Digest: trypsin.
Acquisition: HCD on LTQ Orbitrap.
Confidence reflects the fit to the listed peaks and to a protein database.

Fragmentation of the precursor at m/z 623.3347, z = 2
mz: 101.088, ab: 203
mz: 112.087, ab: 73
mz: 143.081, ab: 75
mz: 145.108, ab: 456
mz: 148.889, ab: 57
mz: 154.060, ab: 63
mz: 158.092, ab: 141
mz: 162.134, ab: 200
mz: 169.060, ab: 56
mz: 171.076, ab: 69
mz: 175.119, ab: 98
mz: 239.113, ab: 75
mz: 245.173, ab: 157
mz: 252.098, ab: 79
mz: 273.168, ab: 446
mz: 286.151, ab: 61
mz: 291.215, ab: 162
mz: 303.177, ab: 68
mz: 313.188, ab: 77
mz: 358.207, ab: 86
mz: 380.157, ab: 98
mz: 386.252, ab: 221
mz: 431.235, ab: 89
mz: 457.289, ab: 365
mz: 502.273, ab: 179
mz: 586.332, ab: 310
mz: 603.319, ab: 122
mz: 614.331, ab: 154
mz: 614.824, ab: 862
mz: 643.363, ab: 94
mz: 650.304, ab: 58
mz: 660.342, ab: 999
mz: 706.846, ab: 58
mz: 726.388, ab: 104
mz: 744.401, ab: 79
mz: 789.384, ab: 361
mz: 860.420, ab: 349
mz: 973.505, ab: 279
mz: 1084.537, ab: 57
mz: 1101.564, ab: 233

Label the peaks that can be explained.
y1 = 175.12, y2 = 303.18, y3 = 431.24, y4 = 502.27, y5 = 603.32, y6 = 660.34, y7 = 789.38, y8 = 860.42, y9 = 973.51, b1 = 273.17, b2 = 386.25, b3 = 457.29, b4 = 586.33, b6 = 744.40, y1-17 = 158.09, y2-17 = 286.15, b6-18 = 726.39, a1 = 245.17, precursor-18(2+) = 614.33, precursor-17(2+) = 614.82, imm R-17 = 112.09, cleaved tag = 145.11

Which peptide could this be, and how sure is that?
[iTRAQ4plex]-QLAEGTAQQR - 0.99

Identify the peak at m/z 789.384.
Peak m/z 789.384 -> y7: the last 7 residues (EGTAQQR), charge 1+.

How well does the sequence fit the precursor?
The calculated m/z equals 623.3370; accordingly, the error equals -3.7 ppm.

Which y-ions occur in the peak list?
y1, y2, y3, y4, y5, y6, y7, y8 and y9.

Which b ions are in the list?
b1, b2, b3, b4 and b6.